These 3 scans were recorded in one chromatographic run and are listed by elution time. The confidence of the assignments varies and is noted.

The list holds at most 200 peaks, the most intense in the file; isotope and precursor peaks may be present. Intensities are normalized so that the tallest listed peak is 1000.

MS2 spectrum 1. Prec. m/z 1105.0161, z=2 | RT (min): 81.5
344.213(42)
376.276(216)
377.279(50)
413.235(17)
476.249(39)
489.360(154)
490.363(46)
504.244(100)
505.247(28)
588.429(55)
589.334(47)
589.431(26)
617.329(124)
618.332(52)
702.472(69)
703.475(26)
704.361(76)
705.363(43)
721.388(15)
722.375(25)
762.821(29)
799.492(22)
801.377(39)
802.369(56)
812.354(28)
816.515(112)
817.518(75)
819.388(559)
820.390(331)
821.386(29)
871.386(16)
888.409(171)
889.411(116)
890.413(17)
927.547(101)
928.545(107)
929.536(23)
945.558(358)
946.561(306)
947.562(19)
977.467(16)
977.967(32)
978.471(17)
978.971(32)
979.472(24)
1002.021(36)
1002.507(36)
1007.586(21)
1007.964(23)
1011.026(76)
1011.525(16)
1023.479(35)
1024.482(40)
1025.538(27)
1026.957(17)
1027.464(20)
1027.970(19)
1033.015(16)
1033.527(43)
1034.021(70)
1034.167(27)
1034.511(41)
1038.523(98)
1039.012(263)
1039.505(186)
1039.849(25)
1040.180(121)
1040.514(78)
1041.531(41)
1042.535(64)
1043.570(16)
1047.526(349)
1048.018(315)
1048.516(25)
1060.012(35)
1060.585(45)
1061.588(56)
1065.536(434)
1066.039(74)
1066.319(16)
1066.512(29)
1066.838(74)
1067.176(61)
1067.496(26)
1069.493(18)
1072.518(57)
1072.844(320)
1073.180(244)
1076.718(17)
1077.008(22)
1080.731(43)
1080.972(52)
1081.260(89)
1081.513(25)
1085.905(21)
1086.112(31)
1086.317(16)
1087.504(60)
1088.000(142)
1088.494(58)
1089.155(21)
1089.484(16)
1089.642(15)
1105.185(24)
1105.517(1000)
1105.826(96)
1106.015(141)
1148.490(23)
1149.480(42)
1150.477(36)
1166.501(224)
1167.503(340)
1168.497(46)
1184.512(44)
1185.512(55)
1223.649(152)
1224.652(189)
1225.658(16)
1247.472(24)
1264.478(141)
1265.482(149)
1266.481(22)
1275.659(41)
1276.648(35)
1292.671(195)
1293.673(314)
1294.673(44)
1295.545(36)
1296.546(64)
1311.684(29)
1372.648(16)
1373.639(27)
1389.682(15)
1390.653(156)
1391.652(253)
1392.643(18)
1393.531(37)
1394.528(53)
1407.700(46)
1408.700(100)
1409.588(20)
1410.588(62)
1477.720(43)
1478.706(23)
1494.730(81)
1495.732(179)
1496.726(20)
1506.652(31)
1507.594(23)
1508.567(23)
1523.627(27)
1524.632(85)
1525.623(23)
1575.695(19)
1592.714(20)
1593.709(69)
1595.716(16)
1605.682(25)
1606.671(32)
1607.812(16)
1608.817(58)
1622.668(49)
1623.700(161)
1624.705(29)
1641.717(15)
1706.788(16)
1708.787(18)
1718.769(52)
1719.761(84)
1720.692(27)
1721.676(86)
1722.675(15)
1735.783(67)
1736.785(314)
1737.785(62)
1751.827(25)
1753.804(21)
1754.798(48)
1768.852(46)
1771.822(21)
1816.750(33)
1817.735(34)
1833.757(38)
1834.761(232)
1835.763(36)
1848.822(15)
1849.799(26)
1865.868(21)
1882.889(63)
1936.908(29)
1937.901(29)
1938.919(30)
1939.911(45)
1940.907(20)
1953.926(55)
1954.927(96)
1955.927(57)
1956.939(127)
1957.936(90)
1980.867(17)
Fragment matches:
376.276,y1+ +K(tmt)
489.360,y2+ +I
588.429,y3+ +V
702.472,y4+ +N
816.515,y5+ +N
945.558,y6+ +E
1060.585,y7+ +D
1223.649,y8+ +Y
1390.653,y9+ +S(ph)
1592.714,y11+ +SD
344.213,b1+ +(tmt)-N
504.244,b2+ +C(cam)
617.329,b3+ +L
704.361,b4+ +S
819.388,b5+ +D
1264.478,b8+ +S(ph)YD
1393.531,b9+ +E
1833.757,b13+
799.492,y5-NH3+
927.547,y6-H2O+
1292.671,y9-H3PO4+
1372.648,y9-H2O+
1407.700,y10-H3PO4+
1494.730,y11-H3PO4+
1607.812,y12-H3PO4+
801.377,b5-H2O+
802.369,b5-NH3+
888.409,b6-H3PO4+
1166.501,b8-H3PO4+
1295.545,b9-H3PO4+
1409.588,b10-H3PO4+
1523.627,b11-H3PO4+
1735.783,b13-H3PO4+
476.249,a2+
589.334,a3+
377.279,y1+ isotope
490.363,y2+ isotope
505.247,b2+ isotope
589.431,y3+ isotope
618.332,b3+ isotope
703.475,y4+ isotope
705.363,b4+ isotope
817.518,y5+ isotope
820.390,b5+ isotope
821.386,b5+ 2nd isotope
889.411,b6-H3PO4+ isotope
890.413,b6-H3PO4+ 2nd isotope
928.545,y6-H2O+ isotope
946.561,y6+ isotope
947.562,y6+ 2nd isotope
1061.588,y7+ isotope
1224.652,y8+ isotope
1225.658,y8+ 2nd isotope
1265.482,b8+ isotope
1266.481,b8+ 2nd isotope
1391.652,y9+ isotope
1394.528,b9+ isotope
Likeliest peptide: (tmt)-NC(cam)LSDS(ph)YDENNVIK(tmt)
Estimated confidence: firm
Calculated monoisotopic mass: 2208.0176 Da

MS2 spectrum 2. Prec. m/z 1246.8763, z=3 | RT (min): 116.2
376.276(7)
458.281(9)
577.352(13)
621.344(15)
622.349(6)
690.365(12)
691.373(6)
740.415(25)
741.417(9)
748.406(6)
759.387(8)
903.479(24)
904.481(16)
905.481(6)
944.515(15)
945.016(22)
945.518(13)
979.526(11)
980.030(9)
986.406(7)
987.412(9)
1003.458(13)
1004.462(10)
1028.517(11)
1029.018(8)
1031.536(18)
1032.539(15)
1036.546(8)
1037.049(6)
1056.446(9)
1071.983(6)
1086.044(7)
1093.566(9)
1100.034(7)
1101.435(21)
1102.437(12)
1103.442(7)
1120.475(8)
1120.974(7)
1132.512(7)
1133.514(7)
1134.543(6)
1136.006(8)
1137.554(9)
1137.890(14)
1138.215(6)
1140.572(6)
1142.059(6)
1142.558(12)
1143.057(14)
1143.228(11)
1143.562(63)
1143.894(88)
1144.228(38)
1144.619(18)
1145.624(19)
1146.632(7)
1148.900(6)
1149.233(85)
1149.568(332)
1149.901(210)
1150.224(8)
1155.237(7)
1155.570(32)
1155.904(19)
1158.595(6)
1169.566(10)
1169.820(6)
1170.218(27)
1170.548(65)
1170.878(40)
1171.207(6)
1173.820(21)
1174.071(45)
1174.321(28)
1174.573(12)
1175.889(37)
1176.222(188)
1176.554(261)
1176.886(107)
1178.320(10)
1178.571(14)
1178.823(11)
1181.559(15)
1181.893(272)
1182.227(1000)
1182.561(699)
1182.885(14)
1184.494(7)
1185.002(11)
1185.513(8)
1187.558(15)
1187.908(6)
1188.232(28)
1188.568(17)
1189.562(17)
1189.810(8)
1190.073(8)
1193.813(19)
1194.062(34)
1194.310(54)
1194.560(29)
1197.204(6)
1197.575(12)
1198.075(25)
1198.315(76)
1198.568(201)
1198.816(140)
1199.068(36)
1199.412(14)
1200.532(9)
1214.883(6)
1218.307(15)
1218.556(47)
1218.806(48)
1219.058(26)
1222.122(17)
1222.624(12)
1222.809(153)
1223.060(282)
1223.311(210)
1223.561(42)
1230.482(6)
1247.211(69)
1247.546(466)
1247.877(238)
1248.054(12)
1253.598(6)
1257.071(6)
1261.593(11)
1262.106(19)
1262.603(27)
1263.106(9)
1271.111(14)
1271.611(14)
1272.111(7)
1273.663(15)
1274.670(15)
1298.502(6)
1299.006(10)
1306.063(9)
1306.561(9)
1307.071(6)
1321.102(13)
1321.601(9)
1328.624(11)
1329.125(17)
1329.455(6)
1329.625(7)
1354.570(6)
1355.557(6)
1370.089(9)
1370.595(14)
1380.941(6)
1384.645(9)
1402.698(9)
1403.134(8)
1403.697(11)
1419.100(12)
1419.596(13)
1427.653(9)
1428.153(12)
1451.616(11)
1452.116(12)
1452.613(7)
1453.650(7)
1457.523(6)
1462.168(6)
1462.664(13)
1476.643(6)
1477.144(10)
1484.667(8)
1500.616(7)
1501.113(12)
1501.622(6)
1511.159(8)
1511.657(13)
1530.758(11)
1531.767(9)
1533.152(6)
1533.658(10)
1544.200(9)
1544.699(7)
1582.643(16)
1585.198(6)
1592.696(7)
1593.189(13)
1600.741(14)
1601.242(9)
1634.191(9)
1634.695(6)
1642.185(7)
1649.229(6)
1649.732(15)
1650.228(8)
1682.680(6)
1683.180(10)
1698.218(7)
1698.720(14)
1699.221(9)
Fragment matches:
376.276,y1+ +K(tmt)
577.352,y3+ +SN
740.415,y4+ +Y
903.479,y5+ +Y
1031.536,y6+ +Q
1144.619,y7+ +L
1273.663,y8+ +E
1402.698,y9+ +E
1530.758,y10+ +Q
944.515,y11++ +K(tmt)
1142.059,y14++ +NNS(ph)
458.281,b2+ +(tmt)-DI
621.344,b3+ +Y
1197.575,y15-NH3++
1261.593,y16-H2O++
690.365,b4-H3PO4+
986.406,b6-H3PO4+
1101.435,b7-H3PO4+
1230.482,b8-H3PO4+
1184.494,b15-H3PO4++
622.349,b3+ isotope
691.373,b4-H3PO4+ isotope
741.417,y4+ isotope
904.481,y5+ isotope
905.481,y5+ 2nd isotope
945.016,y11++ isotope
945.518,y11++ 2nd isotope
1032.539,y6+ isotope
1102.437,b7-H3PO4+ isotope
1103.442,b7-H3PO4+ 2nd isotope
1142.558,y14++ isotope
1143.057,y14++ 2nd isotope
1145.624,y7+ isotope
1146.632,y7+ 2nd isotope
1185.002,b15-H3PO4++ isotope
1185.513,b15-H3PO4++ 2nd isotope
1198.075,y15-NH3++ isotope
1274.670,y8+ isotope
1403.697,y9+ isotope
1531.767,y10+ isotope
Likeliest peptide: (tmt)-DIYS(ph)S(ph)EDEQNNS(ph)K(tmt)QEELQYYSNK(tmt)
Estimated confidence: good
Calculated monoisotopic mass: 3737.6033 Da

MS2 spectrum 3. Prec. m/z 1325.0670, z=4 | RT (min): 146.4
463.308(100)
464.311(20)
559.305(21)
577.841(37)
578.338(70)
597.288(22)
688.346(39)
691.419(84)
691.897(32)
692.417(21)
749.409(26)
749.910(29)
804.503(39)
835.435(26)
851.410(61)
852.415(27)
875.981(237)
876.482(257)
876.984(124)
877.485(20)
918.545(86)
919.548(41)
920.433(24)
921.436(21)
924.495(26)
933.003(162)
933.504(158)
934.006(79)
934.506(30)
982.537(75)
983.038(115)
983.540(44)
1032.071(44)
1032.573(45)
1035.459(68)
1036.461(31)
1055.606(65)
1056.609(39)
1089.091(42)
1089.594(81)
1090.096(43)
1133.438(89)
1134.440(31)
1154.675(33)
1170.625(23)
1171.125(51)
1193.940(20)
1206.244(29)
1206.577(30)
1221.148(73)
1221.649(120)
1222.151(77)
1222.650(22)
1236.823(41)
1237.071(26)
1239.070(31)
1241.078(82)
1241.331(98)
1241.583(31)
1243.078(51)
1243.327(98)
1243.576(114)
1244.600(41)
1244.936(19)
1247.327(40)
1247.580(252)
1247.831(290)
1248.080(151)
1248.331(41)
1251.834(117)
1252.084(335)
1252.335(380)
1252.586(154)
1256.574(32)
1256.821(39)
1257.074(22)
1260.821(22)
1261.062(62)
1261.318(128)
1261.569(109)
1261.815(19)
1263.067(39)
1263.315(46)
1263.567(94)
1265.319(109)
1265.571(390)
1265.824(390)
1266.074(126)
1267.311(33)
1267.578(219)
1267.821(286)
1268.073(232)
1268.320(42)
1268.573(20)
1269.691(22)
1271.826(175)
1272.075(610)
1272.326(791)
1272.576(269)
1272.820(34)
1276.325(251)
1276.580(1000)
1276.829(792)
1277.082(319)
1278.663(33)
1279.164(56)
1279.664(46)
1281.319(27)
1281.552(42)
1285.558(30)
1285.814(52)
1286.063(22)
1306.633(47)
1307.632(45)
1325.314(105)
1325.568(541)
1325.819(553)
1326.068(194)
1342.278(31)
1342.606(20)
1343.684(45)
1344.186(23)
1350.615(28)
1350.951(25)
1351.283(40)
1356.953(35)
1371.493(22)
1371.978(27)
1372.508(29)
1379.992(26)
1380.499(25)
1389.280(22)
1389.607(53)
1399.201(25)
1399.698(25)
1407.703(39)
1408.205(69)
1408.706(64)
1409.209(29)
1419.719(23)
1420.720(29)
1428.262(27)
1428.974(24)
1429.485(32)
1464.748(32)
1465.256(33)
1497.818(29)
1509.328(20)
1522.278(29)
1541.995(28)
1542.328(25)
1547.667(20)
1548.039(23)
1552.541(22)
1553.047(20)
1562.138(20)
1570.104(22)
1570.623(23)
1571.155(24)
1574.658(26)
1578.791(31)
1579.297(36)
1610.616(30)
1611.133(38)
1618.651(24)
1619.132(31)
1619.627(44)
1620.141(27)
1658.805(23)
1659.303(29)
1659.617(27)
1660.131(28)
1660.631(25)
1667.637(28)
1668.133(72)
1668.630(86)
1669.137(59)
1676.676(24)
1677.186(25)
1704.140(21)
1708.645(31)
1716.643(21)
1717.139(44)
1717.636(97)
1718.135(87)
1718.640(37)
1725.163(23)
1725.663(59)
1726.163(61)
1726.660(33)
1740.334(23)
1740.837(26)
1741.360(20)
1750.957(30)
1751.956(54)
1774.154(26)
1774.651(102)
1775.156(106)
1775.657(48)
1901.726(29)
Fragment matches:
463.308,y2+ +SK(tmt)
578.338,y3+ +D
691.419,y4+ +I
804.503,y5+ +I
918.545,y6+ +N
1055.606,y7+ +H
1154.675,y8+ +V
577.841,y8++
1269.691,y9+ +D
691.897,y10++ +L
1497.818,y11+ +D
749.409,y11++
1750.957,y14+ +PGV
875.981,y14++
933.003,y15++ +N
982.537,y16++ +V
1032.071,y17++ +V
1089.091,y18++ +N
1170.625,y19++ +Y
1221.148,y20++ +T
1278.663,y21++ +D
1407.703,y23++ +EE
559.305,b3+ +(tmt)-NTN
688.346,b4+ +E
851.410,b5+ +Y
1133.438,b7+ +S(ph)D
1428.974,b20++
1774.154,b26++
924.495,y15-NH3++
1399.201,y23-NH3++
920.433,b6-H3PO4+
1035.459,b7-H3PO4+
1379.992,b20-H3PO4++
1668.133,b25-H3PO4++
1725.163,b26-H3PO4++
464.311,y2+ isotope
692.417,y4+ isotope
749.910,y11++ isotope
852.415,b5+ isotope
876.482,y14++ isotope
876.984,y14++ 2nd isotope
877.485,y14++ 3rd isotope
919.548,y6+ isotope
921.436,b6-H3PO4+ isotope
933.504,y15++ isotope
934.006,y15++ 2nd isotope
934.506,y15++ 3rd isotope
983.038,y16++ isotope
983.540,y16++ 2nd isotope
1032.573,y17++ isotope
1036.461,b7-H3PO4+ isotope
1056.609,y7+ isotope
1089.594,y18++ isotope
1090.096,y18++ 2nd isotope
1134.440,b7+ isotope
1171.125,y19++ isotope
1221.649,y20++ isotope
1222.151,y20++ 2nd isotope
1222.650,y20++ 3rd isotope
1279.164,y21++ isotope
1279.664,y21++ 2nd isotope
1380.499,b20-H3PO4++ isotope
1399.698,y23-NH3++ isotope
1408.205,y23++ isotope
1408.706,y23++ 2nd isotope
1409.209,y23++ 3rd isotope
1429.485,b20++ isotope
1668.630,b25-H3PO4++ isotope
1669.137,b25-H3PO4++ 2nd isotope
1725.663,b26-H3PO4++ isotope
1726.163,b26-H3PO4++ 2nd isotope
1726.660,b26-H3PO4++ 3rd isotope
1751.956,y14+ isotope
1774.651,b26++ isotope
1775.156,b26++ 2nd isotope
1775.657,b26++ 3rd isotope
Likeliest peptide: (tmt)-NTNEYS(ph)DTS(ph)S(ph)NHYC(cam)NNIEEDTYNVVNPGVDLDVHNIIDSK(tmt)
Estimated confidence: tentative
Close rivals: (tmt)-NTNEYS(ph)DT(ph)S(ph)SNHYC(cam)NNIEEDTYNVVNPGVDLDVHNIIDSK(tmt), speculative; (tmt)-NTNEYS(ph)DT(ph)SS(ph)NHYC(cam)NNIEEDTYNVVNPGVDLDVHNIIDSK(tmt), speculative
The doubt is over which residue is modified.

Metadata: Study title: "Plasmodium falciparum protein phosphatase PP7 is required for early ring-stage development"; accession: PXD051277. Organism of origin: Plasmodium falciparum 3D7. Recorded for this sample: strain: 3D7 DiCre PP7-HA:loxP; material: schizonts (saponin-lysed parasite pellet); medium: RPMI 1640 with Albumax II in human erythrocytes; extract: SMOAC phosphopeptide enrichment, basic reversed-phase fractionation; tmt channels: vehicle (DMSO) vs rapamycin-induced PP7 disruption, 5 each; fraction: fraction 4. The proteins had been digested by trypsin. Acquisition details: instrument Orbitrap Eclipse, fragmentation CID.